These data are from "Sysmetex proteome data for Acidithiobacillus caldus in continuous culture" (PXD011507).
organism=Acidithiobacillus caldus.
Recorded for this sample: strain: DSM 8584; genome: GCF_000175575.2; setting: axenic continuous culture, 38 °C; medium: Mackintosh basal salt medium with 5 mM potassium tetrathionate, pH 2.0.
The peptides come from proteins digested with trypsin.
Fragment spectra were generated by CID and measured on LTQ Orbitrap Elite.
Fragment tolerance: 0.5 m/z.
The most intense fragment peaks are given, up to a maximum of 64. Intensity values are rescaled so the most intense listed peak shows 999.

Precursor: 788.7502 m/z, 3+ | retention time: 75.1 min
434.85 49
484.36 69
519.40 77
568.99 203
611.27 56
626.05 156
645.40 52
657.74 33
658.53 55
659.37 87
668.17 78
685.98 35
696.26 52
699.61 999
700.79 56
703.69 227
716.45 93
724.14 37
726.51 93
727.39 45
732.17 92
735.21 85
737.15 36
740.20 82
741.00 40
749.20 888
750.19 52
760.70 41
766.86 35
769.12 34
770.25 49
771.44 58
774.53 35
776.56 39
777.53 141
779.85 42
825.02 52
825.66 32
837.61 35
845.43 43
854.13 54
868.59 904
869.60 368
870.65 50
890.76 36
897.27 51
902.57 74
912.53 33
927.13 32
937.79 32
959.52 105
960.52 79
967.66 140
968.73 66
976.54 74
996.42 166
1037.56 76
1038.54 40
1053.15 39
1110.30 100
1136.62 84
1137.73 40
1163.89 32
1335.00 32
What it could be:
- [Carbamyl]-GGNAPHFIEAVNFVPLPESVVK - very weak, 25%
Observed mass: 2363.229 Da
Peak labels: 568.99 = b11++ | 626.05 = b12++ | 658.53 = y6 | 699.61 = b13++ | 740.20 = b14-H2O++ | 749.20 = b14++ | 771.44 = y7 | 837.61 = b8 | 854.13 = b16++ | 868.59 = y8 | 869.60 = y8 isotope | 902.57 = b17++ | 967.66 = y9 | 968.73 = y9 isotope | 1037.56 = b10 | 1038.54 = b10 isotope | 1136.62 = b11 | 1137.73 = b11 isotope